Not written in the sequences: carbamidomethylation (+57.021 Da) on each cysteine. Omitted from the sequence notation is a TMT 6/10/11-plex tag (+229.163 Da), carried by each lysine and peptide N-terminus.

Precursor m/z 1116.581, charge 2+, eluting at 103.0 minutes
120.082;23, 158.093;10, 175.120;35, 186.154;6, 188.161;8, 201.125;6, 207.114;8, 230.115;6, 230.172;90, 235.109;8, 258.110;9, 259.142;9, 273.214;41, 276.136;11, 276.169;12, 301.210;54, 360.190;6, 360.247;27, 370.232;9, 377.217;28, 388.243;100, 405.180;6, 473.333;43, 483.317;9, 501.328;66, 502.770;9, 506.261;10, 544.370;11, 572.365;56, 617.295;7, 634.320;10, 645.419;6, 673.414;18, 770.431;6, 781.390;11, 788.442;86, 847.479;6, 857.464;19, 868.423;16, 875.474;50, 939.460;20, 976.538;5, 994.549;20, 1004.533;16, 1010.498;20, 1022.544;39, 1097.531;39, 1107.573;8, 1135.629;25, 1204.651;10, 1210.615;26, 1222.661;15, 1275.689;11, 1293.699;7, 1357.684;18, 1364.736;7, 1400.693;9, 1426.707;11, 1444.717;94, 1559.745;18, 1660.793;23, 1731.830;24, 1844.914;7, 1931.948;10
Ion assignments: {"175.12": "y1", "276.17": "y2", "377.22": "y3", "506.26": "y4", "634.32": "y5", "781.39": "y6", "868.42": "y7", "939.46": "y8", "1010.50": "y9", "1097.53": "y10", "1210.62": "y11", "1357.68": "y12", "1444.72": "y13", "1559.75": "y14", "1660.79": "y15", "1731.83": "y16", "1844.91": "y17", "1931.95": "y18", "301.21": "b1", "388.24": "b2", "501.33": "b3", "572.37": "b4", "673.41": "b5", "788.44": "b6", "875.47": "b7", "1022.54": "b8", "1135.63": "b9", "1222.66": "b10", "1293.70": "b11", "1364.74": "b12", "158.09": "y1-NH3", "259.14": "y2-NH3", "360.19": "y3-NH3", "617.30": "y5-NH3", "1426.71": "y13-H2O", "370.23": "b2-H2O", "483.32": "b3-H2O", "770.43": "b6-H2O", "857.46": "b7-H2O", "1004.53": "b8-H2O", "1204.65": "b10-H2O", "1275.69": "b11-H2O", "273.21": "a1", "360.25": "a2", "473.33": "a3", "544.37": "a4", "645.42": "a5", "847.48": "a7", "994.55": "a8", "1107.57": "parent-H2O^2", "201.13": "int. SL", "207.11": "int. SF-CO", "230.12": "int. SAA", "235.11": "int. SF", "258.11": "int. QE", "276.14": "int. FQ", "405.18": "int. FQE", "120.08": "imm(F)", "230.17": "whole tag"}
Match: ASLATDSFLSAASFQETTR
Confidence in the match: 99%
Molecular formula: C94[13C]4H155N24[15N]O34
Cleavages seen: 18 of 18
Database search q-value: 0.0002
Measured neutral mass: 2231.147 Da

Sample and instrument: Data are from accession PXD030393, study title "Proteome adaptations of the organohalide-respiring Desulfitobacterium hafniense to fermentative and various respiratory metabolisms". The specimen is from Desulfitobacterium hafniense DCB-2. Sample conditions: strain: DCB-2; material: cells; extract: OFF-Gel peptide fraction; fraction: 01. The digestion used trypsin. Instrument: Orbitrap Fusion Lumos, HCD.